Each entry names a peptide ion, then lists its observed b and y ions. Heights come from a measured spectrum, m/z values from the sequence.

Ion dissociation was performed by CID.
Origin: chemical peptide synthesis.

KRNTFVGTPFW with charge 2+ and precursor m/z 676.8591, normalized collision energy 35
1224.6160 <60> <y(10)>; 1148.6211 <210> <b(10)>; 1068.5149 <10> <y(9)>; 1001.5527 <20> <b(9)>; 904.4999 <830> <b(8)>;
853.4243 <40> <y(7)>; 803.4523 <170> <b(7)>; 746.4308 <650> <b(6)>; 706.3559 <100> <y(6)>; 647.3624 <230> <b(5)>;
612.8116 <30> <y(10)++>; 607.2875 <140> <y(5)>; 574.8142 <890> <b(10)++>; 550.2660 <70> <y(4)>; 501.2800 <70> <b(9)++>;
500.2939 <30> <b(4)>; 452.7536 <30> <b(8)++>; 449.2183 <1000> <y(3)>; 402.2298 <20> <b(7)++>; 399.2463 <20> <b(3)>;
352.1656 <180> <y(2)>; 285.2033 <20> <b(2)>; 205.0972 <60> <y(1)>

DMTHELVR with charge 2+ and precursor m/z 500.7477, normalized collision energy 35
826.3763 <180> <b(7)>; 754.4206 <510> <y(6)>; 727.3079 <110> <b(6)>; 653.3729 <620> <y(5)>; 614.2239 <160> <b(5)>;
516.3140 <570> <y(4)>; 485.1813 <140> <b(4)>; 443.2342 <640> <y(7)++>; 387.2714 <280> <y(3)>; 377.7140 <1000> <y(6)++>;
348.1224 <110> <b(3)>; 327.1901 <700> <y(5)++>; 274.1874 <100> <y(2)>; 258.6606 <50> <y(4)++>; 247.0747 <130> <b(2)>;
243.0943 <20> <b(4)++>; 175.1190 <160> <y(1)>

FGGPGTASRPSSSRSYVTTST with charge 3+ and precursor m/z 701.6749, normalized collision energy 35
1272.6067 <11> <y(12)>; 1001.4898 <33> <y(9)>; 992.4796 <685> <b(20)++>; 978.4745 <228> <y(20)++>; 949.9637 <620> <y(19)++>;
948.9636 <1000> <b(19)++>; 928.4636 <22> <b(10)>; 921.4531 <261> <y(18)++>; 914.4578 <22> <y(8)>; 898.4398 <391> <b(18)++>;
872.9266 <130> <y(17)++>; 847.9159 <478> <b(17)++>; 844.4159 <196> <y(16)++>; 831.4108 <22> <b(9)>; 798.3817 <54> <b(16)++>;
793.8921 <370> <y(15)++>; 758.3567 <185> <y(7)>; 716.8500 <22> <b(15)++>; 714.8575 <33> <y(13)++>; 675.3097 <152> <b(8)>;
673.3340 <33> <b(14)++>; 671.3246 <43> <y(6)>; 636.8069 <54> <y(12)++>; 595.2834 <33> <b(13)++>; 588.2776 <87> <b(7)>;
551.7675 <11> <b(12)++>; 517.2405 <33> <b(6)>; 508.2613 <11> <y(5)>; 416.1928 <33> <b(5)>; 409.1929 <33> <y(4)>;
308.1452 <11> <y(3)>; 262.1186 <22> <b(3)>; 207.0975 <11> <y(2)>

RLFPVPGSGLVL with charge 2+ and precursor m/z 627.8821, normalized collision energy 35
1123.6622 <10> <b(11)>; 1024.5939 <190> <b(10)>; 985.5717 <20> <y(10)>; 911.5098 <30> <b(9)>; 854.4883 <10> <b(8)>;
838.5033 <40> <y(9)>; 642.3821 <360> <y(7)>; 613.3820 <440> <b(5)>; 562.3348 <1000> <b(11)++>; 512.8005 <300> <b(10)++>;
417.2609 <50> <b(3)>; 231.1703 <40> <y(2)>

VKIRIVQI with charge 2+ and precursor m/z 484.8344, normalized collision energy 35
869.5931 <10> <y(7)>; 837.5669 <110> <b(7)>; 741.4981 <640> <y(6)>; 709.5083 <470> <b(6)>; 628.4141 <130> <y(5)>;
610.4399 <140> <b(5)>; 497.3558 <50> <b(4)>; 472.3130 <10> <y(4)>; 435.3002 <190> <y(7)++>; 419.2871 <1000> <b(7)++>;
371.2527 <20> <y(6)++>; 359.2289 <20> <y(3)>; 355.2578 <40> <b(6)++>; 341.2547 <70> <b(3)>; 260.1605 <100> <y(2)>;
228.1707 <140> <b(2)>

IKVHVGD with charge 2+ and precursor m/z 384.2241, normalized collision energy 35
654.3569 <250> <y(6)>; 634.4035 <38> <b(6)>; 577.3820 <175> <b(5)>; 526.2620 <1000> <y(5)>; 478.3136 <262> <b(4)>;
427.1936 <112> <y(4)>; 341.2547 <50> <b(3)>; 327.6821 <188> <y(6)++>; 317.7054 <188> <b(6)++>; 290.1347 <175> <y(3)>;
289.1947 <62> <b(5)++>; 242.1863 <175> <b(2)>; 191.0663 <162> <y(2)>; 134.0448 <62> <y(1)>

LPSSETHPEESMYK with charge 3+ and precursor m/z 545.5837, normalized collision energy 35
883.3866 <121> <y(7)>; 761.3300 <1000> <y(13)++>; 752.3574 <151> <b(7)>; 712.8035 <757> <y(12)++>; 669.2875 <151> <y(11)++>;
625.7715 <61> <y(10)++>; 561.2502 <182> <y(9)++>; 528.2487 <61> <y(4)>; 514.2507 <61> <b(5)>; 442.1969 <424> <y(7)++>;
211.1441 <91> <b(2)>

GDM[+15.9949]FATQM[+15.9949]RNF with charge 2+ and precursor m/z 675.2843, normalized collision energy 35
1070.4393 <132> <b(9)>; 1030.4774 <237> <y(8)>; 914.3383 <118> <b(8)>; 883.4091 <408> <y(7)>; 812.3719 <697> <y(6)>;
767.3029 <158> <b(7)>; 711.3243 <395> <y(5)>; 646.7736 <79> <y(10)++>; 639.2443 <303> <b(6)>; 592.7448 <1000> <b(10)++>;
589.2601 <395> <y(9)++>; 583.2657 <605> <y(4)>; 538.1966 <434> <b(5)>; 535.7233 <145> <b(9)++>; 515.7424 <53> <y(8)++>;
467.1595 <145> <b(4)>; 436.2303 <250> <y(3)>; 406.6896 <13> <y(6)++>; 356.1658 <39> <y(5)++>; 320.0911 <171> <b(3)>;
280.1292 <66> <y(2)>

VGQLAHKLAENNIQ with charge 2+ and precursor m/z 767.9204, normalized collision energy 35
1388.7645 <20> <b(13)>; 1275.6804 <10> <b(12)>; 1250.6852 <10> <y(11)>; 1161.6375 <60> <b(11)>; 1137.6011 <60> <y(10)>;
1066.5640 <110> <y(9)>; 1047.5946 <150> <b(10)>; 929.5051 <80> <y(8)>; 918.5519 <170> <b(9)>; 847.5148 <120> <b(8)>;
801.4101 <20> <y(7)>; 734.4308 <90> <b(7)>; 718.3862 <30> <y(13)++>; 694.8859 <1000> <b(13)++>; 689.8755 <320> <y(12)++>;
688.3260 <30> <y(6)>; 638.3439 <150> <b(12)++>; 625.8462 <40> <y(11)++>; 617.2889 <50> <y(5)>; 606.3358 <110> <b(6)>;
581.3224 <50> <b(11)++>; 524.3009 <20> <b(10)++>; 488.2463 <20> <y(4)>; 469.2769 <40> <b(5)>; 424.2610 <20> <b(8)++>;
398.2398 <20> <b(4)>; 285.1557 <30> <b(3)>